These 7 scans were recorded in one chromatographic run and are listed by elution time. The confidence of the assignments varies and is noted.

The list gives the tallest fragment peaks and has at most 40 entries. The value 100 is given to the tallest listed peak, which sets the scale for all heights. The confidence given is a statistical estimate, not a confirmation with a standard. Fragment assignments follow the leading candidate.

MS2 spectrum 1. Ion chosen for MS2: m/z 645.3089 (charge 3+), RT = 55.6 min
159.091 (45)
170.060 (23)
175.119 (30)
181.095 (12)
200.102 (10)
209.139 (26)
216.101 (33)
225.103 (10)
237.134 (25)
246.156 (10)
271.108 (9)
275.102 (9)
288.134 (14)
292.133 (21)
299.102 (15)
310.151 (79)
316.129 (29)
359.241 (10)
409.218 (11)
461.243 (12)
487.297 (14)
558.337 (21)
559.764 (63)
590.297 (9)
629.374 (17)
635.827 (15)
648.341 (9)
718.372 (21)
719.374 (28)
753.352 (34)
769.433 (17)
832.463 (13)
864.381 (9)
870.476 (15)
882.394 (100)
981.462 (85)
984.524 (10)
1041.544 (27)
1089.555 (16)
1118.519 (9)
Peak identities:
y1 +R: 175.119
y2 +A: 246.156
y3 +I: 359.241
y4 +Q: 487.297
y5 +A: 558.337
y6 +A: 629.374
y8 +GT(-18.01): 769.433
y9 +T: 870.476
y10 +N: 984.524
y11 +G: 1041.544
b2 +WE: 316.129
a2: 288.134
imm(W): 159.091
First choice: WEYQSAQGNTGT(-18.01)AAQIAR (85%)
Chemical formula: C83H124N26O28; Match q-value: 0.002

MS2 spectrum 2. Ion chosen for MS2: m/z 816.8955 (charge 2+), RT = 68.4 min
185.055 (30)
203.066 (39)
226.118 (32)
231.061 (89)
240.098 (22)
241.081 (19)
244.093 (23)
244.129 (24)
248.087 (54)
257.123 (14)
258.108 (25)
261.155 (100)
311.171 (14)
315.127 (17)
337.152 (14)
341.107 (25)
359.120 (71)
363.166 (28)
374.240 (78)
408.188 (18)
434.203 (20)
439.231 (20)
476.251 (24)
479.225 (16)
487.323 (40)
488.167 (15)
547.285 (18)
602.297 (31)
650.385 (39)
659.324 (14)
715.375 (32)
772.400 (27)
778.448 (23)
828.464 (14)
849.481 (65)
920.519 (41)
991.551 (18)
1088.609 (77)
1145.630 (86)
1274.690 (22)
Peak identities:
y2 +NK: 261.155
y3 +I: 374.240
y4 +I: 487.323
y5 +Y: 650.385
y6 +Q: 778.448
y7 +A: 849.481
y8 +A: 920.519
y9 +A: 991.551
y10 +P: 1088.609
y11 +G: 1145.630
b2 +DD: 231.061
b3 +Q: 359.120
b4 +Q(+0.98): 488.167
y2-NH3: 244.129
b3-H2O: 341.107
a2: 203.066
int. GPA: 226.118
int. DQ: 244.093
int. QQ(+0.98): 258.108
int. PAAA: 311.171
int. QQ(+0.98)G: 315.127
int. AQY: 363.166
int. AAQY: 434.203
int. PAAAQ: 439.231
int. AQYI: 476.251
int. PAAAQY: 602.297
First choice: DDQQ(+0.98)GPAAAQYIINK (99%)
Chemical formula: C70H109N19O26; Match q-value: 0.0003

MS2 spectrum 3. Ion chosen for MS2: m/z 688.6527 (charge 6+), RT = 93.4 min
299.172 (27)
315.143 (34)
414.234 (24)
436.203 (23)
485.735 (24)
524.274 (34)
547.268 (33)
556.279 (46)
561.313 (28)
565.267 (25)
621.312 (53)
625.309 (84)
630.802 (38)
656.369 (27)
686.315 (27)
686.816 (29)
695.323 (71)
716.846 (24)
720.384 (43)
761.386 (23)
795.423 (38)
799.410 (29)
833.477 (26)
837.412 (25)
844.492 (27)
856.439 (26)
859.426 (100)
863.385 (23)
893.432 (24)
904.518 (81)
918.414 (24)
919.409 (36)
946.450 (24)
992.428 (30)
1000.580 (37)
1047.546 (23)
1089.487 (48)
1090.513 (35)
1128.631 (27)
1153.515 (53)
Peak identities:
y5: 625.309
y7 +PH: 859.426
y10++ +SWQ: 630.802
y11++ +E: 695.323
b4: 299.172
y5-CH4SO: 561.313
y7-CH4SO: 795.423
y8-NH3++: 485.735
y11-H2O++: 686.315
y11-NH3++: 686.816
First choice: AVGAN(+0.98)GEVETHFC(+57.02)EPIGHVQVAGDYVESWQPHPM(+15.99)HPK (55%)

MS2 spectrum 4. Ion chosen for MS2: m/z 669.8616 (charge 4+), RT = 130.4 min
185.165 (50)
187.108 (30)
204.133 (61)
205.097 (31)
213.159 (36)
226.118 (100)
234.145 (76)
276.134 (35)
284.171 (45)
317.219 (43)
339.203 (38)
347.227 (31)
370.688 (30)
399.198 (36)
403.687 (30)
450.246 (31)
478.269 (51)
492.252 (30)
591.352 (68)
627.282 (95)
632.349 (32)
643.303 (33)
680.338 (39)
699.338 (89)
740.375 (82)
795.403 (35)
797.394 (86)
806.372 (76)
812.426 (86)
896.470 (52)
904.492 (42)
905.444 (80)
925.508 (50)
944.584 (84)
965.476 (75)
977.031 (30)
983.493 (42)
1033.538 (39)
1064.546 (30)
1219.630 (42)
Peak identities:
y2 +SK: 234.145
y3 +L: 347.227
y4 +M: 478.269
y5 +L: 591.352
y8 +QNA: 904.492
y9 +E: 1033.538
y11 +SV: 1219.630
b6: 643.303
b7 +Y: 806.372
b7++: 403.687
b8 +V: 905.444
int. GPA: 226.118
int. GPAL: 339.203
First choice: SKDPSQYVIVGPALSVEQNALMLSK with an M+2 precursor (90%)
Chemical formula: C118H196N30O38S; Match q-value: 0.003

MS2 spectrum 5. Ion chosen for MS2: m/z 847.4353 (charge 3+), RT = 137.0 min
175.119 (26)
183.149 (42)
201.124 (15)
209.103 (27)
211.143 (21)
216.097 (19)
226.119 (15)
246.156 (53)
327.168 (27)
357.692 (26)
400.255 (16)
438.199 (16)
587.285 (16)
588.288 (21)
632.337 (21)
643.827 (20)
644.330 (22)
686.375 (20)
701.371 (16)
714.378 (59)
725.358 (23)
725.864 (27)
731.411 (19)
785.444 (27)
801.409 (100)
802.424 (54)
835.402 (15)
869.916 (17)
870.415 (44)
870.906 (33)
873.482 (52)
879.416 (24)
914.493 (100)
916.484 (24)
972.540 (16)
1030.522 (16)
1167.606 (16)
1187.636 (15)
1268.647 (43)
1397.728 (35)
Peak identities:
y1 +R: 175.119
y6: 714.378
y6++: 357.692
y7 +S: 801.409
y8 +I: 914.493
y11 +D(-18.01)GV: 1167.606
y12 +T: 1268.647
b6: 686.375
b7 +V: 785.444
b8 +M: 916.484
b9 +N: 1030.522
y16-NH3++: 869.916
First choice: TDLDKLVMNIETD(-18.01)GVISPEEAIR (35%)

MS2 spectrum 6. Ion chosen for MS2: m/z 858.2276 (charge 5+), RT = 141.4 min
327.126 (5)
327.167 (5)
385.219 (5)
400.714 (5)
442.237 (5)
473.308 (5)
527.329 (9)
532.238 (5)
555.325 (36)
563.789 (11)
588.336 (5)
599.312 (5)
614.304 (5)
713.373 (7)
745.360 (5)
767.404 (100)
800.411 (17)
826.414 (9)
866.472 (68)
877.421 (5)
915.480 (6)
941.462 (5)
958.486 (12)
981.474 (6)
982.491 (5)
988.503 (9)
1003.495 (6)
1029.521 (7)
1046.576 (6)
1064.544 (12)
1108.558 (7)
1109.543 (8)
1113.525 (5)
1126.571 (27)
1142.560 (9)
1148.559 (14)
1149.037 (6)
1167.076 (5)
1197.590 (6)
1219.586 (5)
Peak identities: -
First choice: no reliable match

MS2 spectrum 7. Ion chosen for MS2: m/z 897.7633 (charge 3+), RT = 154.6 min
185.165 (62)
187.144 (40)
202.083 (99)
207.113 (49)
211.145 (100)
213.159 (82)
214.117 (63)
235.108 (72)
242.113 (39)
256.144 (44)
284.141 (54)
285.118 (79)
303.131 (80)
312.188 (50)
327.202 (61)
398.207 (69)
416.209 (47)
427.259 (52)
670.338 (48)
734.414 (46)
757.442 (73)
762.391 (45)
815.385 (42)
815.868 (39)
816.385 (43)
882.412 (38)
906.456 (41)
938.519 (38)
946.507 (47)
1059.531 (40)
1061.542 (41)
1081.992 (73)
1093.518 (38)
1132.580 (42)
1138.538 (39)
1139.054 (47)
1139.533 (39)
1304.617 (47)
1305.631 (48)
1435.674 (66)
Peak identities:
y7: 762.391
y9 +AL: 946.507
y10 +D: 1061.542
y11 +A: 1132.580
y13 +GD: 1304.617
y14 +M: 1435.674
y15++ +H(+57.02): 815.385
y20++: 1081.992
y21++ +I: 1138.538
b2 +SN: 202.083
b3 +T: 303.131
b4 +L: 416.209
b15++: 815.868
b3-H2O: 285.118
b4-H2O: 398.207
b7-NH3: 670.338
y13 isotope: 1305.631
First choice: SNTLIGTMLMH(+57.02)MGDADALLC(+57.02)GTVGR (35%)

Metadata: In terms of species, the sample is from Cupriavidus metallidurans CH34. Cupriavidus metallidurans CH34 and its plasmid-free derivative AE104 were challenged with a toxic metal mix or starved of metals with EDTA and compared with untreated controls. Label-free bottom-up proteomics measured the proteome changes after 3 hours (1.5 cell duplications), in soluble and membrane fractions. Experimental condition: medium: Tris-buffered mineral salt medium with sodium gluconate. Digestion of the proteins employed trypsin. Data were collected with HCD fragmentation on Orbitrap Exploris 480.